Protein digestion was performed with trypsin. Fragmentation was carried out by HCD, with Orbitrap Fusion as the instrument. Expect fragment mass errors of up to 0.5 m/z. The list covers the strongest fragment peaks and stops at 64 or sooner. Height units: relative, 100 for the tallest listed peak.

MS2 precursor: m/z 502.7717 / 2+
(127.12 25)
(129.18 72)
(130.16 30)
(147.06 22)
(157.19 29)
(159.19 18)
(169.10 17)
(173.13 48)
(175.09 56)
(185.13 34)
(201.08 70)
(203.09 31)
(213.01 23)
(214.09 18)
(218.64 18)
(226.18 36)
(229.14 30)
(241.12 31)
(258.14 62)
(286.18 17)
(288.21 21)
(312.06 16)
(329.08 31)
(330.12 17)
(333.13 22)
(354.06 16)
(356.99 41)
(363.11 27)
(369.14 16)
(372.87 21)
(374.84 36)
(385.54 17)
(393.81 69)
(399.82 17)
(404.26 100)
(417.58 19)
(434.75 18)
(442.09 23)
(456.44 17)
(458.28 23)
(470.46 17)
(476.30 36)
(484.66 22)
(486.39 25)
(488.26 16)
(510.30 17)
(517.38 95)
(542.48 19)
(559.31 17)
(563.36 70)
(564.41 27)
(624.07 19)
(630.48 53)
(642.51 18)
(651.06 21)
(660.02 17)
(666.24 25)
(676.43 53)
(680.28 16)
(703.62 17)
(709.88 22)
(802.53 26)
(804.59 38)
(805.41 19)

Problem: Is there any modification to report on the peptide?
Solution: None.

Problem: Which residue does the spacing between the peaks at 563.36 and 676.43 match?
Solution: For a gap of 113.07, the match is leucine or isoleucine (L/I), with residue mass 113.08.

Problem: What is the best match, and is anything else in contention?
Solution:
- AEQLSLTSR (confident, 99%)

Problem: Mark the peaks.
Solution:
* 175.09 = y1
* 363.11 = y3
* 476.30 = y4
* 563.36 = y5
* 676.43 = y6
* 804.59 = y7
* 201.08 = b2
* 329.08 = b3
* 312.06 = b3-NH3
* 173.13 = a2
* 458.28 = y4-H2O or y8-H2O 2+
* 564.41 = y5 isotope
* 805.41 = y7 isotope

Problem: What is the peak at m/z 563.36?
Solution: m/z 563.36 represents y5, namely the last 5 residues (SLTSR), charge 1+.

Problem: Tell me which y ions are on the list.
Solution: y1, y3, y4, y5, y6 and y7.